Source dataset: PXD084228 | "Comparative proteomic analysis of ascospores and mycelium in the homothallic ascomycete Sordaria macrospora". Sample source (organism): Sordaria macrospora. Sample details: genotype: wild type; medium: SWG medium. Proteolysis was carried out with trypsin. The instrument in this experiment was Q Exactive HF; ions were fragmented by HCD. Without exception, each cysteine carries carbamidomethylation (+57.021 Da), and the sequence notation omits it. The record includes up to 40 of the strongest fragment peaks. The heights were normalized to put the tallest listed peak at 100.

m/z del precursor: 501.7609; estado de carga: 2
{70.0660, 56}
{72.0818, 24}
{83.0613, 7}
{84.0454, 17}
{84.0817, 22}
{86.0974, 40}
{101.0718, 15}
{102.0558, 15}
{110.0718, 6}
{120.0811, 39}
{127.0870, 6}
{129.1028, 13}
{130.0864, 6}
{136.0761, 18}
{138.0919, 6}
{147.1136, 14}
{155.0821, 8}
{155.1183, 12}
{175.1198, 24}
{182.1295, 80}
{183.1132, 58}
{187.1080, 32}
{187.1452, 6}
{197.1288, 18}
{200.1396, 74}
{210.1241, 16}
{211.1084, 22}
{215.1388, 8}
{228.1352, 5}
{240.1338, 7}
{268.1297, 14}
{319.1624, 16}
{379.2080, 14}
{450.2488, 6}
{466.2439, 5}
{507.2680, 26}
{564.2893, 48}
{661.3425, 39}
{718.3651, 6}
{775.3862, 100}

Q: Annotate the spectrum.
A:
m/z 175.1198: y1+
m/z 379.2080: y3+
m/z 450.2488: y4+
m/z 507.2680: y5+
m/z 564.2893: y6+
m/z 661.3425: y7+
m/z 718.3651: y8+
m/z 775.3862: y9+
m/z 228.1352: b2+
m/z 210.1241: b2-H2O+
m/z 211.1084: b2-NH3+
m/z 268.1297: b3-NH3+
m/z 101.0718: a1+
m/z 200.1396: a2+
m/z 127.0870: int(GP-CO)
m/z 155.0821: int(GP)
m/z 70.0660: Imm-P
m/z 72.0818: Imm-V
m/z 84.0454: Imm-Q-NH3
m/z 120.0811: Imm-F

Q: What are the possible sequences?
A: QVGGPGGAFGR - near certain, 99%

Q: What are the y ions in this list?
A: y1, y3, y4, y5, y6, y7, y8 and y9.

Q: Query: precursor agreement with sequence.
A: The error is +3.0 ppm, given a calculated m/z of 501.7594.

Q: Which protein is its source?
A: MIF4G domain-containing protein (SMACR_02142, A0A8S8ZRA9), residues 1352 to 1362.

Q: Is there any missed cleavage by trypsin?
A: No, none.